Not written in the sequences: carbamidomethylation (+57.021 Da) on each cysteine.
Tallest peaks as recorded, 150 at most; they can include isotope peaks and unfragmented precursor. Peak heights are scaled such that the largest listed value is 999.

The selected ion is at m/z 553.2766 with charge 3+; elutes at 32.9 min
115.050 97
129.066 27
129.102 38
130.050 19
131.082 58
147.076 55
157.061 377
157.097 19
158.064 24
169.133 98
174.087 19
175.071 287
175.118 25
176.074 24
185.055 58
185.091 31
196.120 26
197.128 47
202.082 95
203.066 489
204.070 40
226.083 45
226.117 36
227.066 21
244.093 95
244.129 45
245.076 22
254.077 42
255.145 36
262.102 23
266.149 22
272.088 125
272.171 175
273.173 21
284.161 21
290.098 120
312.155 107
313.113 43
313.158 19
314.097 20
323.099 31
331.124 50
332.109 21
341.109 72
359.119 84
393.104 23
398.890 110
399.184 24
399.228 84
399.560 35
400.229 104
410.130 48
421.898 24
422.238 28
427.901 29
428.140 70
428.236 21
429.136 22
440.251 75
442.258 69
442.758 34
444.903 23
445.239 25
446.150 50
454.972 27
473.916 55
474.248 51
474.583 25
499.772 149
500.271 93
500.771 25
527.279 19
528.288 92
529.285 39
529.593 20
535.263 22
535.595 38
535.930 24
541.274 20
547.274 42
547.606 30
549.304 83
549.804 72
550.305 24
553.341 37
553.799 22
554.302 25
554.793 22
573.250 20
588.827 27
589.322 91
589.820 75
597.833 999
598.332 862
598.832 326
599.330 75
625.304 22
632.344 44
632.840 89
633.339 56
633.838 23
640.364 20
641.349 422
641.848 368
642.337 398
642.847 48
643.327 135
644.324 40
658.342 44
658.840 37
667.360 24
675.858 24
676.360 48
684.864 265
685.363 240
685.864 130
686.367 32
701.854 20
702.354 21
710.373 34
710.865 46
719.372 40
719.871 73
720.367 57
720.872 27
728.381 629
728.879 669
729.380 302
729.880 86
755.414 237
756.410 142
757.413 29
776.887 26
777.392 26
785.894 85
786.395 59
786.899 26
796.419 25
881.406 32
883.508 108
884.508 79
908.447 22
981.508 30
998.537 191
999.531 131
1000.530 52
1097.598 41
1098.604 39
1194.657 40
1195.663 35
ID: SN[Deamidated]SSSPVDKLNQQPR (99%)
Chemical formula: C67H112N22O27
Error: +0.7 ppm
Cleavages seen: 14 of 14
Organism: Homo sapiens
Order not fixed by the main ion series: none
Explained peaks: y1 175.118, y2 272.171, y3 400.229, y4 528.288, y5 642.337, y6 755.414, y7 883.508, y7^2 442.258, y8 998.537, y8^2 499.772, y9 1097.598, y9^2 549.304, y10 1194.657, y10^2 597.833, y11^2 641.349, y12^2 684.864, y13^2 728.381, y14^2 785.894, b2 203.066, b3 290.098, y2-17 255.145, y5-17 625.304, y8-17 981.508, y10-18^2 588.827, y10-17^2 589.322, y11-18^2 632.344, y11-17^2 632.840, y12-18^2 675.858, y13-18^2 719.372, y13-17^2 719.871, y14-18^2 776.887, b2-18 185.055, b3-18 272.088, b4-18 359.119, b5-18 446.150, a2 175.071, a3 262.102, precursor-18^3 547.274, internal-SP-28 157.097, internal-PV-28 169.133, internal-SP 185.091, internal-PV 197.128, internal-QP 226.117, internal-DK 244.129, internal-SPV-18 266.149, internal-SPV 284.161, internal-PVD 312.155, internal-SPVD 399.184, internal-PVDK 440.251, a2 iso1 176.074, b2 iso1 204.070, y2 iso1 273.173, internal-PVD iso1 313.158, y7^2 iso1 442.758, y8^2 iso1 500.271, y8^2 iso2 500.771, precursor-18^3 iso1 547.606, y9^2 iso1 549.804, y9^2 iso2 550.305, y10-17^2 iso1 589.820, y10^2 iso1 598.332, y10^2 iso2 598.832, y10^2 iso3 599.330, y11-17^2 iso1 633.339, y11-17^2 iso2 633.838, y11^2 iso1 641.848, y12^2 iso1 685.363, y12^2 iso2 685.864, y12^2 iso3 686.367, y13-17^2 iso1 720.367, y13-17^2 iso2 720.872, y13^2 iso1 728.879, y13^2 iso2 729.380, y13^2 iso3 729.880, y6 iso1 756.410, y6 iso2 757.413, y14-18^2 iso1 777.392, y14^2 iso1 786.395, y14^2 iso2 786.899, y7 iso1 884.508, y9 iso1 1098.604, y10 iso1 1195.663

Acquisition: The sample material stems from Homo sapiens. Digested with trypsin. Fragmentation method: HCD.